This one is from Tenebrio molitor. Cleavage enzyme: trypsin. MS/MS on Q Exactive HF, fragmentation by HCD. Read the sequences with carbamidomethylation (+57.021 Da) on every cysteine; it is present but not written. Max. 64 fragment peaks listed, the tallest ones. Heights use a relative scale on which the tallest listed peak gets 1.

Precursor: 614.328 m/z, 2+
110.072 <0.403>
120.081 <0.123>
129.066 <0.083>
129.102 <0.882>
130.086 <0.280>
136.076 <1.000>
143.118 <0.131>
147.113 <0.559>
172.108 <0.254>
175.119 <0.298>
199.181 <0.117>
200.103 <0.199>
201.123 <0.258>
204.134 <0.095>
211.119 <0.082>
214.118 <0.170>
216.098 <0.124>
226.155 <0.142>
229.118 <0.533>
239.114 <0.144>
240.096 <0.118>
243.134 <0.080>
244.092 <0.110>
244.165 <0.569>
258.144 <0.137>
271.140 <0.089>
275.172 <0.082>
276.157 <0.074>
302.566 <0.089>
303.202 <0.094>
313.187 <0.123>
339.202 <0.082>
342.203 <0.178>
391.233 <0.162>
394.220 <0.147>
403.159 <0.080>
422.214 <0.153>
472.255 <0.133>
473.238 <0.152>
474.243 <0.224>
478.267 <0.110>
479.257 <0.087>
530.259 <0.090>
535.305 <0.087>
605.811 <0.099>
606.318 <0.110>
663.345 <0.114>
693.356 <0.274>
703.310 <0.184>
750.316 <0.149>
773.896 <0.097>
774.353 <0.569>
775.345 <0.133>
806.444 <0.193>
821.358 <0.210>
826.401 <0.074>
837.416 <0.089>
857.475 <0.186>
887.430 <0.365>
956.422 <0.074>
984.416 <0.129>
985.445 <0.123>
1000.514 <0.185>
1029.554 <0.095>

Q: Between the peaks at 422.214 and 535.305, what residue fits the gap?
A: The residue matching the gap of 113.091 is leucine or isoleucine (L/I), residue mass 113.084.

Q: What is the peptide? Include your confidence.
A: LGNHITNSPFK
P(correct): 0.98

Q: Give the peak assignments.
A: y1 at 147.113 | y3 at 391.233 | y4 at 478.267 | y6 at 693.356 | y7 at 806.444 | y8 2+ at 472.255 | b4 at 422.214 | b5 at 535.305 | b8 at 837.416 | y1-H2O at 129.102 | y1-NH3 at 130.086 | a2 at 143.118 | a4 at 394.220 | p-NH3 2+ at 605.811 | imm. H at 110.072 | imm. F at 120.081 | p-NH3 2+ isotope at 606.318
Probably co-isolated: VEIIANDQGNR/2 at m/z 614.82, with y1 at 175.119 | b2 at 229.118 | b3 at 342.203 | y4 at 474.243 | y6 at 703.310 | y7 at 774.353 | y8 at 887.430 | y9 at 1000.514